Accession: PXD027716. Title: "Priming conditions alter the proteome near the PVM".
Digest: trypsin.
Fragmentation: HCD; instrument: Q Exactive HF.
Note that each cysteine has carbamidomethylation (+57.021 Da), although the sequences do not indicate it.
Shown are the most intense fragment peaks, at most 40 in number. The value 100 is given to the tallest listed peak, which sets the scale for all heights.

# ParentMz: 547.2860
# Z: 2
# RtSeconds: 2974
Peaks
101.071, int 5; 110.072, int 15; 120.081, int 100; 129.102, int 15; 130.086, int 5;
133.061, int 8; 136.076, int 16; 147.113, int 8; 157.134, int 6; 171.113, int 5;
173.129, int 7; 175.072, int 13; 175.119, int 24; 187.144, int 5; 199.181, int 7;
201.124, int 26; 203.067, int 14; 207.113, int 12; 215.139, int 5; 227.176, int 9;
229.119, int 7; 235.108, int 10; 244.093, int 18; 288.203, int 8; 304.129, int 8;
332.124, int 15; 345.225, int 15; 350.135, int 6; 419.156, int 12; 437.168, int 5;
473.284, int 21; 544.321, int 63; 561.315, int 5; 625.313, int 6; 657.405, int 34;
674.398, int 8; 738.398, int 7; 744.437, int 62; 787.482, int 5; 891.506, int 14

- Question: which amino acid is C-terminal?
  Arginine (R).

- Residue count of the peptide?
  10 residues.

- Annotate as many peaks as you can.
  175.119	y1
288.203	y2
345.225	y3
473.284	y4
544.321	y5
657.405	y6
744.437	y7
891.506	y8
203.067	b2
350.135	b3
437.168	b4
332.124	b3-H2O
419.156	b4-H2O
175.072	a2
171.113	int GL
173.129	int SL-CO
201.124	int SL
207.113	int SF-CO
235.108	int SF
101.071	immonium Q
120.081	immonium F

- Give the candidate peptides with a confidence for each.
  DSFSLAQGLR
Confidence in the match: near certain

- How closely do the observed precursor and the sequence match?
  Theoretical m/z 547.2855; mass error +1.0 ppm.

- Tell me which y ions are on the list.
  y1, y2, y3, y4, y5, y6, y7 and y8.

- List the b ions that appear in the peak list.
  b2, b3 and b4.